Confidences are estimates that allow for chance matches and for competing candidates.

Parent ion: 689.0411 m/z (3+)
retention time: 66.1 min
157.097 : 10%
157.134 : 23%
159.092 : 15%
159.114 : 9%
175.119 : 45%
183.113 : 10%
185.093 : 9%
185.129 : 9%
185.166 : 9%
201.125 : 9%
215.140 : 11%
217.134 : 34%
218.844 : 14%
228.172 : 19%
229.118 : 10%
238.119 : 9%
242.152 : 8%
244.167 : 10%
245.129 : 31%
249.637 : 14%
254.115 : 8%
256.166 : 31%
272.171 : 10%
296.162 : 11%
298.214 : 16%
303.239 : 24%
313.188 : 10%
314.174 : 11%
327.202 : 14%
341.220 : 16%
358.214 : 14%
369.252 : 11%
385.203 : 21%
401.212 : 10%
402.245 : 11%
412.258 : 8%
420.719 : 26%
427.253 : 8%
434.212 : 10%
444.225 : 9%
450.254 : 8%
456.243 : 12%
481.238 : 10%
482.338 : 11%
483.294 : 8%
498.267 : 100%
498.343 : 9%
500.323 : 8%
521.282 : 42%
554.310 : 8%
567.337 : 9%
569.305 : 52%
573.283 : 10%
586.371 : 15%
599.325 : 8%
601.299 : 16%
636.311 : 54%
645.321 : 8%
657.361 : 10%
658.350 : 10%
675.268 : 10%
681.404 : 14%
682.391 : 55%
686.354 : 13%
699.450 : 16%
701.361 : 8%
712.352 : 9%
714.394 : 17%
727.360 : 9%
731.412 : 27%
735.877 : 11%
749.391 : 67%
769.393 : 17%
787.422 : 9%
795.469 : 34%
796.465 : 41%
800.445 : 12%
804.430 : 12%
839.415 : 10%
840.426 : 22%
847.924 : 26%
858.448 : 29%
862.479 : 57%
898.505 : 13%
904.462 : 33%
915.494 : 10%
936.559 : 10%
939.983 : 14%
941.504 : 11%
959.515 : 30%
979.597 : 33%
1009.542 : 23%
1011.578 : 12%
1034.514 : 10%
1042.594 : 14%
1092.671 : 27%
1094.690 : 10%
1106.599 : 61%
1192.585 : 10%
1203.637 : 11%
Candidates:
* VGK(prop)AAK(prop)EYPFILDAFQR [strong]
Molecular formula: C98H149N23O26
Monoisotopic mass: 2064.1044 Da
Matched intensity: 30%
Bond coverage: 13 of 16
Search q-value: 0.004
Protein match: Exosome RNA helicase MTR4 (MTREX, P42285)
Position in protein: 129-145
Organism: Homo sapiens
Neutral mass: 2064.101 Da
Annotated peaks:
y6: 749.391
y9: 1106.599
y7: 862.479
y5: 636.311
y1: 175.119
y4: 521.282
b7: 796.465
b8: 959.515
y8: 1009.542
b3: 341.220
int. PFI: 358.214
int. K(prop)AA: 327.202
int. AAK(prop)E: 456.243
b8-H2O: 941.504
b10: 1203.637
int. GK(prop)A: 313.188
int. PFILDA: 657.361
b2: 157.097
b5 2+: 242.152
y3: 450.254
b4: 412.258
b5: 483.294

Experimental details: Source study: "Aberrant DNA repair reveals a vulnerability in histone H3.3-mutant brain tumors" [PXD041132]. In terms of species, the sample is from Homo sapiens. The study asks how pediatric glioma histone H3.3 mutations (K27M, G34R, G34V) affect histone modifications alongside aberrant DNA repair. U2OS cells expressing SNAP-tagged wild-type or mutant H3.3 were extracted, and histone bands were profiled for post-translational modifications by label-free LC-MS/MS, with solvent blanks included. Recorded for this sample: strain: U2OS; material: cells (histone gel bands from total extract). The digestion used trypsin. Acquisition: HCD on Q Exactive HF.